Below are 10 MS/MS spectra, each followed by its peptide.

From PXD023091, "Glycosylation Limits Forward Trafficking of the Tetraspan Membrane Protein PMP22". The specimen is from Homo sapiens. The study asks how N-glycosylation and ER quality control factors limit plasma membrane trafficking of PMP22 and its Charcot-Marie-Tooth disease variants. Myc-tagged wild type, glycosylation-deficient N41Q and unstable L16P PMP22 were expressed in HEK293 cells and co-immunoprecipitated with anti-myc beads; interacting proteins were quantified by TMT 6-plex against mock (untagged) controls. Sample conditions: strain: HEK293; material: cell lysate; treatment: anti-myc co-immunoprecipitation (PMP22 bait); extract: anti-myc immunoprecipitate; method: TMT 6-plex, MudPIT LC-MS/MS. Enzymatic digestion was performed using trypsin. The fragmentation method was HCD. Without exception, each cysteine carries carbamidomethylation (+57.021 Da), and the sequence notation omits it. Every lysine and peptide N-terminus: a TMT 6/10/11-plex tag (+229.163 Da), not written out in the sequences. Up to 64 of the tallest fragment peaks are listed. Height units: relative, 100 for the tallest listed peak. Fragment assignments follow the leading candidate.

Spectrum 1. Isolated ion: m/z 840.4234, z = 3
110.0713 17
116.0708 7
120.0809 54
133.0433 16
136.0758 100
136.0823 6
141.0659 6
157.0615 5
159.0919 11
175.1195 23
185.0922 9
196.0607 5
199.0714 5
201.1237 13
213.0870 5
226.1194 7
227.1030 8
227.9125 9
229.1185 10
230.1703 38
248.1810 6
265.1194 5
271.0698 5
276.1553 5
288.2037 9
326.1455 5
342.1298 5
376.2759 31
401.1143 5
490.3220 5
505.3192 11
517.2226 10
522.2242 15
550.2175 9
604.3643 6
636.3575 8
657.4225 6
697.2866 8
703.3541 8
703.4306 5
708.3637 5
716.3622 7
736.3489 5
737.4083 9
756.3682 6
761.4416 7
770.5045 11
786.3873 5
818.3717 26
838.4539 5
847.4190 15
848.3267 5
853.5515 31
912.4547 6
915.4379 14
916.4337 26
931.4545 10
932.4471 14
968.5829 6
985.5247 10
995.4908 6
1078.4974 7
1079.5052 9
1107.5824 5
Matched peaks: [(175.1195, "y1"), (288.2037, "y2"), (853.5515, "y7"), (968.5829, "y8"), (703.3541, "b5"), (818.3717, "b6"), (931.4545, "b7"), (786.3873, "y13-NH3^2"), (133.0433, "Imm-C(cam)"), (230.1703, "tag ion")]
Shortlist: {"GEASEDLCEM(+15.99)ALDPELLLLR": "90%"}

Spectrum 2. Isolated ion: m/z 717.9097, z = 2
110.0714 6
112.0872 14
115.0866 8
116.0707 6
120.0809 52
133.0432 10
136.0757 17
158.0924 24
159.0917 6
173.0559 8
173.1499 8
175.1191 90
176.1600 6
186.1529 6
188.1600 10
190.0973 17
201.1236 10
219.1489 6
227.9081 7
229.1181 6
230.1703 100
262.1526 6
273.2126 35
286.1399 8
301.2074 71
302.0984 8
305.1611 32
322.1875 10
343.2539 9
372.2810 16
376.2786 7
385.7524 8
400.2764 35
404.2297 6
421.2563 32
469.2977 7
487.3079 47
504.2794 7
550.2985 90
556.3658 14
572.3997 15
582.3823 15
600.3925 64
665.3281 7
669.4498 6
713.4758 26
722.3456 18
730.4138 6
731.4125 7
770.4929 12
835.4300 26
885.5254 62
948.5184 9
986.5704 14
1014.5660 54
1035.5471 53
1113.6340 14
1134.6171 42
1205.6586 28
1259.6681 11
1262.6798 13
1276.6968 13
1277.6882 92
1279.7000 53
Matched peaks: [(175.1191, "y1"), (322.1875, "y2"), (421.2563, "y3"), (550.2985, "y4"), (665.3281, "y5"), (722.3456, "y6"), (835.4300, "y7"), (948.5184, "y8"), (1035.5471, "y9"), (1134.6171, "y10"), (301.2074, "b1"), (400.2764, "b2"), (487.3079, "b3"), (600.3925, "b4"), (713.4758, "b5"), (770.4929, "b6"), (885.5254, "b7"), (1014.5660, "b8"), (1113.6340, "b9"), (158.0924, "y1-NH3"), (305.1611, "y2-NH3"), (404.2297, "y3-NH3"), (469.2977, "b3-H2O"), (582.3823, "b4-H2O"), (273.2126, "a1"), (372.2810, "a2"), (572.3997, "a4"), (986.5704, "a8"), (173.0559, "internal GD"), (201.1236, "internal SI"), (229.1181, "internal EV"), (286.1399, "internal LGD"), (302.0984, "internal GDE"), (112.0872, "Imm-R-NH3"), (120.0809, "Imm-F"), (230.1703, "tag ion")]
Shortlist: {"AVSILGDEVFR": "99%"}

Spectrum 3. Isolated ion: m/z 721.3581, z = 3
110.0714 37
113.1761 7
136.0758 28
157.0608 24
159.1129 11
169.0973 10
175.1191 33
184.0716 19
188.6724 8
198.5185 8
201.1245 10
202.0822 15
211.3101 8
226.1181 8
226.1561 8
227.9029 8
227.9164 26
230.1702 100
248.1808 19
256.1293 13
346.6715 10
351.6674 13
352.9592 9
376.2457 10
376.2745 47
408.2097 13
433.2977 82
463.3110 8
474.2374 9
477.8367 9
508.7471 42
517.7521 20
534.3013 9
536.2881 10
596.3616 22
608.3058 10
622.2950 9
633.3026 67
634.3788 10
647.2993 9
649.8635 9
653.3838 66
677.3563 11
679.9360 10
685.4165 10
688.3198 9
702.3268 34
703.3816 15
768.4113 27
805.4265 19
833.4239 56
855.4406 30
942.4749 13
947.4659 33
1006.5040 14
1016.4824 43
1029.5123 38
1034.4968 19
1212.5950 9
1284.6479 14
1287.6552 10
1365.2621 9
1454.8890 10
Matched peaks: [(376.2745, "y1"), (433.2977, "y2"), (596.3616, "y3"), (653.3838, "y4"), (768.4113, "y5"), (855.4406, "y6"), (942.4749, "y7"), (1029.5123, "y8"), (608.3058, "y10^2"), (633.3026, "b4"), (833.4239, "b6"), (947.4659, "b7"), (1034.4968, "b8"), (702.3268, "b5-H2O"), (1016.4824, "b8-H2O"), (805.4265, "a6"), (1006.5040, "a8"), (184.0716, "internal SN-H2O"), (201.1245, "internal SL"), (202.0822, "internal SN"), (136.0758, "Imm-Y"), (230.1702, "tag ion")]
Shortlist: {"SSNDSLNSVSSSDGYGK": "99%"}

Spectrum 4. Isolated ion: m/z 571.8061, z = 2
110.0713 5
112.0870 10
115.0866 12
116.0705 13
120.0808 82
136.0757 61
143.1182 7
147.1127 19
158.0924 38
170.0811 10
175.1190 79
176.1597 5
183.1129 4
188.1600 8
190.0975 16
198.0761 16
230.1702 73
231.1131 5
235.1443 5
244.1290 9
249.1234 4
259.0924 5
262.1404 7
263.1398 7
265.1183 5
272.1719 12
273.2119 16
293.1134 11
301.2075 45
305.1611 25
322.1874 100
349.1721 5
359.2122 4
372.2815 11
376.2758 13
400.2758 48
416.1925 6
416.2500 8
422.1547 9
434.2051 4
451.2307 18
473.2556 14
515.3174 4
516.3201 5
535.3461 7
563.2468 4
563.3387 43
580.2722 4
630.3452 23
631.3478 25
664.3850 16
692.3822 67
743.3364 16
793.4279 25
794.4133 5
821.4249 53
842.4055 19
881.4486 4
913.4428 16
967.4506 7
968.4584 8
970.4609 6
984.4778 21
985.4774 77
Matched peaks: [(175.1190, "y1"), (322.1874, "y2"), (451.2307, "y3"), (580.2722, "y4"), (743.3364, "y5"), (842.4055, "y6"), (301.2075, "b1"), (400.2758, "b2"), (563.3387, "b3"), (692.3822, "b4"), (821.4249, "b5"), (158.0924, "y1-NH3"), (305.1611, "y2-NH3"), (434.2051, "y3-NH3"), (563.2468, "y4-NH3"), (273.2119, "a1"), (372.2815, "a2"), (535.3461, "a3"), (664.3850, "a4"), (793.4279, "a5"), (235.1443, "internal VY-CO"), (259.0924, "internal EE"), (263.1398, "internal VY"), (265.1183, "internal YE-CO"), (293.1134, "internal YE"), (422.1547, "internal YEE"), (112.0870, "Imm-R-NH3"), (120.0808, "Imm-F"), (136.0757, "Imm-Y"), (230.1702, "tag ion")]
Shortlist: {"AVYEEFR": "99%"}

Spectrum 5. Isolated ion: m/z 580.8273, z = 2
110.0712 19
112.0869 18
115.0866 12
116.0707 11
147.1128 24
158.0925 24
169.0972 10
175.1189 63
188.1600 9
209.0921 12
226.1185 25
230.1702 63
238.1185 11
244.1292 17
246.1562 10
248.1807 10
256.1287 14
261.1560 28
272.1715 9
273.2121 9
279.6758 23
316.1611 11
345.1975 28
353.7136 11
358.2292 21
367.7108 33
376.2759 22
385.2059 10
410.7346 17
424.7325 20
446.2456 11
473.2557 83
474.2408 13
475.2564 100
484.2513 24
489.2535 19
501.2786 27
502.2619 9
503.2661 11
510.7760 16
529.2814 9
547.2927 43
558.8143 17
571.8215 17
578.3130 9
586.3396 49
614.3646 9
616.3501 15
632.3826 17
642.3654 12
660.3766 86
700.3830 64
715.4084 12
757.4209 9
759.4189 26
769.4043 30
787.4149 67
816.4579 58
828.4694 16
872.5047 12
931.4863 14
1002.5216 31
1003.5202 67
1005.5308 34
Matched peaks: [(175.1189, "y1"), (246.1562, "y2"), (501.2786, "y5"), (614.3646, "y6"), (715.4084, "y7"), (816.4579, "y8"), (345.1975, "b1"), (446.2456, "b2"), (547.2927, "b3"), (660.3766, "b4"), (828.4694, "b6"), (158.0925, "y1-NH3"), (316.1611, "y3-NH3"), (484.2513, "y5-NH3"), (529.2814, "b3-H2O"), (642.3654, "b4-H2O"), (632.3826, "a4"), (571.8215, "parent-H2O^2"), (238.1185, "internal PAS-H2O"), (256.1287, "internal PAS"), (112.0869, "Imm-R-NH3"), (230.1702, "tag ion")]
Shortlist: {"DTTLPASAR": "99%"}

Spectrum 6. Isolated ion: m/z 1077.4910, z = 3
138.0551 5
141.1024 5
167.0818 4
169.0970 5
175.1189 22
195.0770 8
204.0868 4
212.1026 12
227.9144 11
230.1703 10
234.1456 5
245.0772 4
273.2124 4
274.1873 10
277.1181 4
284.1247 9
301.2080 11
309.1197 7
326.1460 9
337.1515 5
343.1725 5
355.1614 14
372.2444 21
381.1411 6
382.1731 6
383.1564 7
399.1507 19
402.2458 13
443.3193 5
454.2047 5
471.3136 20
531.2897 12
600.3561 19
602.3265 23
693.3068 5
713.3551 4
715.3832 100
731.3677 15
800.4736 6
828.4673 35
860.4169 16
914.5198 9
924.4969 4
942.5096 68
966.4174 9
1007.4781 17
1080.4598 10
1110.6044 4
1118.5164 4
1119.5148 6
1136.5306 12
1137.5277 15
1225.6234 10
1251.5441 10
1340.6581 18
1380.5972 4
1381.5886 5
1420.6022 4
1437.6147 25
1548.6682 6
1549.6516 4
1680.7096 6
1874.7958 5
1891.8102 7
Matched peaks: [(175.1189, "y1"), (274.1873, "y2"), (402.2458, "y3"), (531.2897, "y4"), (602.3265, "y5"), (731.3677, "y6"), (860.4169, "y7"), (1007.4781, "y8"), (1136.5306, "y9"), (1251.5441, "y10"), (1380.5972, "y11"), (1437.6147, "y12"), (301.2080, "b1"), (372.2444, "b2"), (471.3136, "b3"), (600.3561, "b4"), (715.3832, "b5"), (828.4673, "b6"), (942.5096, "b7"), (1110.6044, "b9"), (1225.6234, "b10"), (1340.6581, "b11"), (713.3551, "y6-H2O"), (1118.5164, "y9-H2O"), (924.4969, "b7-H2O"), (273.2124, "a1"), (443.3193, "a3"), (800.4736, "a6"), (914.5198, "a7"), (141.1024, "internal PA-CO"), (169.0970, "internal PA"), (212.1026, "internal NP"), (245.0772, "internal ED"), (277.1181, "internal EF"), (284.1247, "internal PAD"), (326.1460, "internal PNN"), (399.1507, "internal PADD"), (454.2047, "internal PNNQ"), (230.1703, "tag ion"), (1119.5148, "y9-H2O+i"), (1137.5277, "y9+i"), (1381.5886, "y11+i")]
Shortlist: {"AAVEDINPADDPNNQGEDEFEEAEQVR": "99%"}

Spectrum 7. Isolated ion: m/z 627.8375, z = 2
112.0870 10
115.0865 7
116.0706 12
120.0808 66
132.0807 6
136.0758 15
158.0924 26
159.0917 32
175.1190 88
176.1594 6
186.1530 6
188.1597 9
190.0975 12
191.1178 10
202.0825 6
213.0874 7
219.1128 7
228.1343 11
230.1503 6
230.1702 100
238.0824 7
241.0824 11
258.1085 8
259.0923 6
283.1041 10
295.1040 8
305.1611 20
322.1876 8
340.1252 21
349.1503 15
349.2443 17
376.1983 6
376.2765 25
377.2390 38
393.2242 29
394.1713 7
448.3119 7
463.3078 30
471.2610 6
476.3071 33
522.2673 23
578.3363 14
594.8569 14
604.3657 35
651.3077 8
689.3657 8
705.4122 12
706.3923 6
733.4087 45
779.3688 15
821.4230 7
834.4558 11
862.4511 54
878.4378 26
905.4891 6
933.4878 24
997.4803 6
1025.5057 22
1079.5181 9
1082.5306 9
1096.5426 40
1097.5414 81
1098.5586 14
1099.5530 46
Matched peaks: [(175.1190, "y1"), (322.1876, "y2"), (393.2242, "y3"), (522.2673, "y4"), (651.3077, "y5"), (779.3688, "y6"), (878.4378, "y7"), (377.2390, "b1"), (476.3071, "b2"), (604.3657, "b3"), (733.4087, "b4"), (862.4511, "b5"), (933.4878, "b6"), (158.0924, "y1-NH3"), (305.1611, "y2-NH3"), (376.1983, "y3-NH3"), (349.2443, "a1"), (448.3119, "a2"), (705.4122, "a4"), (834.4558, "a5"), (905.4891, "a6"), (191.1178, "internal AF-CO"), (219.1128, "internal AF"), (228.1343, "internal VQ"), (241.0824, "internal EE-H2O"), (258.1085, "internal QE"), (259.0923, "internal EE"), (112.0870, "Imm-R-NH3"), (120.0808, "Imm-F"), (230.1702, "tag ion")]
Shortlist: {"FVQEEAFR": "99%"}

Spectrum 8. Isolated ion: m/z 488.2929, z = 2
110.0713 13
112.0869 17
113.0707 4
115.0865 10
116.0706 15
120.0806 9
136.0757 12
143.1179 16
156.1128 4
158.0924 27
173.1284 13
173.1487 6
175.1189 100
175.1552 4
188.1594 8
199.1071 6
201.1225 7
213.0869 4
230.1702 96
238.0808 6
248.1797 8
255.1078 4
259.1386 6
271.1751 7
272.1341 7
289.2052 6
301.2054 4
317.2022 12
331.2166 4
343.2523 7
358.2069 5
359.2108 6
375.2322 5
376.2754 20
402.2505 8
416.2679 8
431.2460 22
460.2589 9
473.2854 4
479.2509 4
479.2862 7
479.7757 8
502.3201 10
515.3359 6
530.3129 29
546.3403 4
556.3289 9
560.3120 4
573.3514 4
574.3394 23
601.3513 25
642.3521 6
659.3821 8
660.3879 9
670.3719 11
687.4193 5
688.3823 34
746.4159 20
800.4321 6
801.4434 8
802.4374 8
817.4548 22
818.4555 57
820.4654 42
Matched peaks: [(175.1189, "y1"), (375.2322, "y3"), (659.3821, "y6"), (317.2022, "b1"), (431.2460, "b2"), (530.3129, "b3"), (601.3513, "b4"), (688.3823, "b5"), (158.0924, "y1-NH3"), (271.1751, "y2-NH3"), (358.2069, "y3-NH3"), (642.3521, "y6-NH3"), (670.3719, "b5-H2O"), (289.2052, "a1"), (502.3201, "a3"), (573.3514, "a4"), (660.3879, "a5"), (479.2862, "parent-H2O^2"), (479.7757, "parent-NH3^2"), (112.0869, "Imm-R-NH3"), (230.1702, "tag ion")]
Shortlist: {"SNVASLR": "99%"}

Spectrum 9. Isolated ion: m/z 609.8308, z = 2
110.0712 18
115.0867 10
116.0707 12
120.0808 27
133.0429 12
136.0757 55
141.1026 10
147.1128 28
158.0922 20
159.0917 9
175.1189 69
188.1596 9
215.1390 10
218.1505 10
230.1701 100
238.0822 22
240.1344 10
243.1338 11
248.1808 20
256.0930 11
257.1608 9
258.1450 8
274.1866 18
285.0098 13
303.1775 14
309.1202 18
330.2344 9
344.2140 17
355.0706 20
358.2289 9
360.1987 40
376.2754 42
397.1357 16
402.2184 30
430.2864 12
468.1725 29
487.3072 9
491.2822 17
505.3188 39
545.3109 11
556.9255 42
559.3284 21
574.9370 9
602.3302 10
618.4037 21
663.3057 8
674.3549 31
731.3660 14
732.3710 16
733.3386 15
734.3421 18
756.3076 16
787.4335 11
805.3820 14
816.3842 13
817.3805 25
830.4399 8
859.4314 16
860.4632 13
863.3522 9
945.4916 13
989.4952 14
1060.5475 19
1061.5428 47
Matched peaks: [(175.1189, "y1"), (303.1775, "y2"), (545.3109, "b3"), (674.3549, "b4"), (787.4335, "b5"), (158.0922, "y1-NH3"), (230.1701, "tag ion")]
Shortlist: {"SEVELEQR": "85%"}

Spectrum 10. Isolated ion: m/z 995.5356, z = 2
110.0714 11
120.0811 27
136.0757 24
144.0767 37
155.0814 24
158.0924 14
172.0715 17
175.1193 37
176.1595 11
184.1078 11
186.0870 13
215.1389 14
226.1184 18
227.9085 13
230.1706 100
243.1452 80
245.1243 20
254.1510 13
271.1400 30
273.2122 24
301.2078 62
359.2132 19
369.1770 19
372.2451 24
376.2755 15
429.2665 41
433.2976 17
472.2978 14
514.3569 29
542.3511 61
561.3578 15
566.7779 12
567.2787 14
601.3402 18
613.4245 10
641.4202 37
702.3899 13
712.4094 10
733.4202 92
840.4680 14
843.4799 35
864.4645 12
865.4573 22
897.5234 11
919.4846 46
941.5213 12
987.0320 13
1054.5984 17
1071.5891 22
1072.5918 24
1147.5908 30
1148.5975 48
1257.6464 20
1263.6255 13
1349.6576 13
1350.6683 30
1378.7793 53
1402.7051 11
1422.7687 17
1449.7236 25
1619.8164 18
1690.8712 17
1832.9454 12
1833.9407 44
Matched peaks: [(175.1193, "y1"), (733.4202, "y7"), (919.4846, "y9"), (1147.5908, "y11"), (1349.6576, "y13"), (301.2078, "b1"), (372.2451, "b2"), (429.2665, "b3"), (542.3511, "b4"), (641.4202, "b5"), (843.4799, "b7"), (1071.5891, "b9"), (1257.6464, "b11"), (158.0924, "y1-NH3"), (245.1243, "y2-NH3"), (273.2122, "a1"), (514.3569, "a4"), (613.4245, "a5"), (987.0320, "parent-NH3^2"), (230.1706, "tag ion"), (1072.5918, "b9+i")]
Shortlist: {"AAGLVSDLDADSGLTLSR": "99%"}